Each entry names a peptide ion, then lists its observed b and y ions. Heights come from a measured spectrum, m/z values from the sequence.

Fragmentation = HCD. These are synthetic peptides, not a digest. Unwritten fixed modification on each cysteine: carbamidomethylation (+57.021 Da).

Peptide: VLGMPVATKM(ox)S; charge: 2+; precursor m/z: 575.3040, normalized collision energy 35
213.160 32 b2
253.085 9 y2
270.181 100 b3
375.197 9 y7 2+
381.180 14 y3
401.222 1 b4
482.228 13 y4
553.265 17 y5
652.333 6 y6
668.380 1 b7
749.386 34 y7
769.428 1 b8
880.427 1 y8
937.448 6 y9
1050.532 1 y10

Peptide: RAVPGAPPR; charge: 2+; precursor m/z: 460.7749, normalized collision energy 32
175.119 26 y1
228.146 4 b2
272.172 4 y2
276.666 4 b6 2+
297.672 14 y6 2+
325.193 1 b7 2+
327.214 10 b3
347.206 1 y7 2+
369.224 16 y3
440.262 5 y4
481.288 14 b5
497.283 6 y5
552.325 100 b6
594.336 59 y6
649.378 5 b7
693.404 17 y7
746.431 8 b8
764.441 38 y8

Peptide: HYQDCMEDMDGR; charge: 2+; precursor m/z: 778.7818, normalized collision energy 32
175.119 6 y1
232.140 98 y2
301.130 100 b2
347.167 6 y3
429.188 6 b3
478.208 41 y4
544.215 17 b4
593.235 12 y5
704.246 7 b5
710.252 3 y11 2+
722.277 13 y6
835.286 6 b6
853.318 12 y7
964.329 6 b7
1013.349 48 y8
1079.356 11 b8
1128.375 56 y9
1256.434 97 y10
1325.423 16 b10
1419.497 73 y11

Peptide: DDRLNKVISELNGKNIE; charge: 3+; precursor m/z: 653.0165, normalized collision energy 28
148.060 68 y1
261.145 36 y2
371.696 8 b6 2+
375.187 8 y3
387.162 4 b3
421.230 80 b7 2+
477.772 72 b8 2+
500.246 6 b4
503.282 7 y4
521.288 9 b9 2+
558.798 7 y10 2+
560.304 63 y5
585.809 28 b10 2+
614.289 20 b5
642.351 32 b11 2+
674.347 50 y6
699.373 22 b12 2+
727.884 10 b13 2+
742.384 46 b6
787.431 35 y7
791.931 100 b14 2+
841.453 34 b7
848.952 80 b15 2+
905.495 46 b16 2+
916.473 20 y8
954.537 10 b8
1003.505 52 y9
1116.589 24 y10

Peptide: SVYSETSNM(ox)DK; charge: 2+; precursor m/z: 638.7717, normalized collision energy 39
147.113 22 y1
187.108 100 b2
262.140 28 y2
350.171 16 b3
409.175 39 y3
523.218 30 y4
610.250 55 y5
711.298 71 y6
840.340 39 y7
927.372 77 y8
1090.436 30 y9

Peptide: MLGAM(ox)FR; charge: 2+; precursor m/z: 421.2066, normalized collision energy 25
175.119 1 y1
245.132 16 b2
270.634 1 y4 2+
299.144 1 y5 2+
302.153 2 b3
322.187 1 y2
355.686 11 y6 2+
373.190 1 b4
469.223 3 y3
540.260 4 y4
597.281 100 y5
710.365 26 y6

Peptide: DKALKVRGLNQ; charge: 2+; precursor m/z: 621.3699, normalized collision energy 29
147.076 100 y1
244.129 49 b2
261.119 19 y2
315.166 37 b3
407.748 5 y7 2+
428.250 36 b4
431.225 4 y4
464.290 5 y8 2+
491.314 9 b9 2+
499.809 57 y9 2+
548.335 43 b10 2+
556.345 11 b5
563.856 88 y10 2+
587.326 29 y5
655.414 9 b6
686.394 63 y6
811.515 7 b7
814.489 75 y7
927.573 58 y8
981.620 19 b9
998.611 58 y9

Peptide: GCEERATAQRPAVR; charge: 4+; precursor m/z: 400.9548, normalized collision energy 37
175.119 66 y1
218.059 12 b2
221.642 17 y4 2+
274.187 6 y2
299.693 4 y5 2+
345.224 13 y3
363.722 14 y6 2+
375.892 25 y10 3+
399.241 40 y7 2+
418.906 69 y11 3+
442.277 100 y4
449.764 34 y8 2+
461.920 82 y12 3+
485.283 49 y9 2+
515.263 9 y13 3+
692.376 9 y12 2+

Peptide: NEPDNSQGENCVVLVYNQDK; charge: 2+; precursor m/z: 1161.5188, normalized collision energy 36
147.113 6 y1
244.093 24 b2
262.140 24 y2
341.146 2 b3
390.198 23 y3
456.173 2 b4
504.241 49 y4
657.247 2 b6
667.305 100 y5
766.373 50 y6
842.328 10 b8
879.457 41 y7
978.525 20 y8
1077.594 6 y9
1085.413 2 b10
1237.625 5 y10
1351.667 2 y11
1537.732 7 y13

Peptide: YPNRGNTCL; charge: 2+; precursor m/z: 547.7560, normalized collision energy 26
132.102 9 y1
261.123 8 b2
292.133 38 y2
351.670 1 b6 2+
375.166 2 b3
393.180 12 y3
402.193 14 b7 2+
466.224 100 y8 2+
482.209 25 b8 2+
531.267 6 b4
564.245 2 y5
588.289 2 b5
702.332 20 b6
720.346 6 y6
803.379 37 b7
834.389 35 y7
931.441 44 y8
963.410 13 b8

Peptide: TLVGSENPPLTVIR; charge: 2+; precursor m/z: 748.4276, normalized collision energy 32
175.119 5 y1
215.139 56 b2
288.203 4 y2
314.207 6 b3
371.229 3 b4
387.271 4 y3
398.258 17 y7 2+
455.279 1 y8 2+
458.261 1 b5
488.319 7 y4
519.801 1 y9 2+
563.317 1 y10 2+
587.304 2 b6
591.828 1 y11 2+
601.403 2 y5
641.362 2 y12 2+
698.456 20 y6
701.346 2 b7
795.509 100 y7
798.399 1 b8
895.452 1 b9
909.552 33 y8
1008.536 1 b10
1038.594 13 y9
1125.626 12 y10
1182.648 48 y11
1281.716 14 y12

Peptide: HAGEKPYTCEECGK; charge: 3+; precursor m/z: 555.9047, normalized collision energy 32
147.113 26 y1
204.134 35 y2
209.103 75 b2
266.125 14 b3
310.661 27 b6 2+
364.165 29 y3
392.193 29 b7 2+
395.167 26 b4
493.208 21 y4
523.262 17 b5
572.226 21 y9 2+
622.250 18 y5
636.273 18 y10 2+
651.775 17 b11 2+
729.305 55 y12 2+
760.301 15 b13 2+
764.824 100 y13 2+
782.281 34 y6
883.328 60 y7
1046.392 18 y8
1143.445 58 y9

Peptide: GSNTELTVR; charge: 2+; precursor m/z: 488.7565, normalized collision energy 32
145.061 15 b2
175.119 23 y1
244.663 1 y4 2+
259.104 4 b3
274.187 12 y2
309.184 1 y5 2+
359.708 2 y6 2+
360.151 7 b4
375.235 46 y3
416.730 1 y7 2+
460.246 1 y8 2+
488.319 100 y4
602.278 1 b6
617.362 68 y5
718.409 48 y6
832.452 19 y7